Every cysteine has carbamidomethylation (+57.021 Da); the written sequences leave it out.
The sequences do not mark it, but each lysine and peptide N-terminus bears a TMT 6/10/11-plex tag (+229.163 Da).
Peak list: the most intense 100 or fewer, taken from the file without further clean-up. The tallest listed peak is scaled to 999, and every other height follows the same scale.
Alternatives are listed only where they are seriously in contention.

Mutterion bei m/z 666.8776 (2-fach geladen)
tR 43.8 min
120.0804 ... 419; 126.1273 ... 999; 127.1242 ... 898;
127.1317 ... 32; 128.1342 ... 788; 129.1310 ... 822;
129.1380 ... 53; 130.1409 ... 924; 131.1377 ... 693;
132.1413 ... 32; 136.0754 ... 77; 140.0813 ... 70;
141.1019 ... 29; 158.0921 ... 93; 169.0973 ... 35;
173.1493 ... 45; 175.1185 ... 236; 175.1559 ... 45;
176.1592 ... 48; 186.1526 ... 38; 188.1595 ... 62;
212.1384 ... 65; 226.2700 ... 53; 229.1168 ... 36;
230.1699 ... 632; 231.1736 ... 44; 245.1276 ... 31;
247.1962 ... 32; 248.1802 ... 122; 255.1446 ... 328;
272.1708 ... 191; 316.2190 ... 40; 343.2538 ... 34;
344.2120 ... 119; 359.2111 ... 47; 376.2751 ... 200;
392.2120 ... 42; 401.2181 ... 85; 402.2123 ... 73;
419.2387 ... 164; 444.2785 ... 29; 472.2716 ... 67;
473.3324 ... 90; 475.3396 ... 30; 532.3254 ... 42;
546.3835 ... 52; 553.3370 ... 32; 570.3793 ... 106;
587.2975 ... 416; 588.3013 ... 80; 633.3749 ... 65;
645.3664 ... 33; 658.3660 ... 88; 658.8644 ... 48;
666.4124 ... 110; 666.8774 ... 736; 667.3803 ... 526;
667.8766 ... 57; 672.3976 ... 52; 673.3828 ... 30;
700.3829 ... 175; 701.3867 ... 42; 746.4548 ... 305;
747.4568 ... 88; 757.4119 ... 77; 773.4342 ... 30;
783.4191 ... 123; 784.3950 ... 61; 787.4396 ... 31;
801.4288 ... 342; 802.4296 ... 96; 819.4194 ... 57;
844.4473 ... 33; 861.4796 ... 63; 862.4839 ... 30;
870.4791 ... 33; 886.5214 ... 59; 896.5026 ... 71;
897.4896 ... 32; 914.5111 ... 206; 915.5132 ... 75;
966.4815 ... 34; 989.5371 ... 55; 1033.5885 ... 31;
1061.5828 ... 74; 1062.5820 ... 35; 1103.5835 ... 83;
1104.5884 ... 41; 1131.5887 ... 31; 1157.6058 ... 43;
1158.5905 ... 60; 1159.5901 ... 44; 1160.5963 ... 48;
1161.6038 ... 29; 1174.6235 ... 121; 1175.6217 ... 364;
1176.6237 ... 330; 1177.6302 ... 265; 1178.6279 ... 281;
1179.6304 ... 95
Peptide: NQDITLFPR - almost certain
Formula: C57[13C]4H98N15[15N]O17 | Calculated mass: 1331.7400 Da | Matched intensity: 76% | Bond coverage: 8 of 8 | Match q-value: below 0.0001 | Protein: Sacsin (SACS, Q9NZJ4) | Taxon: Homo sapiens | Precursor neutral mass: 1331.741 Da | Residues whose order the peaks leave open: none
Fragment matches: reporter at 126.1273 | reporter at 130.1409 | reporter at 127.1242 | reporter at 129.1310 | reporter at 128.1342 | parent^2 at 666.8774 | reporter at 131.1377 | whole tag at 230.1699 | parent^2 M+1 at 667.3803 | imm(F) at 120.0804 | b3 at 587.2975 | b5 at 801.4288 | y2-17 at 255.1446 | y6 at 746.4548 | y1 at 175.1185 | b6 at 914.5111 | y2 at 272.1708 | b4 at 700.3829 | y3 at 419.2387 | b5-18 at 783.4191 | b1 at 344.2120 | b5 M+1 at 802.4296 | y1-17 at 158.0921 | parent-17^2 at 658.3660 | y6 M+1 at 747.4568 | b3 M+1 at 588.3013 | b6 M+1 at 915.5132 | b7 at 1061.5828 | y3-17 at 402.2123 | b6-18 at 896.5026 | b2 at 472.2716 | y5 at 633.3749 | y7 at 861.4796 | b5-17 at 784.3950 | a6 at 886.5214 | parent^2 M+2 at 667.8766 | y8 at 989.5371 | reporter at 129.1380 | parent-17^2 M+1 at 658.8644 | whole tag M+1 at 231.1736 | b4 M+1 at 701.3867 | y4 at 532.3254 | a1 at 316.2190 | int DI at 229.1168 | b7 M+1 at 1062.5820 | y7-17 at 844.4473 | reporter M+1 at 132.1413 | b6-17 at 897.4896 | reporter at 127.1317 | a7 at 1033.5885 | int FP at 245.1276 | y7 M+1 at 862.4839 | a5 at 773.4342 | a2 at 444.2785

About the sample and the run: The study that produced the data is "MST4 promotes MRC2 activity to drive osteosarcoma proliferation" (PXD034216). Taxonomy: Homo sapiens. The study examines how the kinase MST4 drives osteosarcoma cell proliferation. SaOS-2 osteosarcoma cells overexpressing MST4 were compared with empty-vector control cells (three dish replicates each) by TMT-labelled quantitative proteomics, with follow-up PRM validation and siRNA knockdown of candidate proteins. Experimental condition: strain: SaOS-2; material: osteosarcoma cells; tmt mix: MST4 overexpression and empty vector control, three replicates each. Peptides were generated by digestion with trypsin. MS instrument: Orbitrap Fusion | fragmentation: HCD.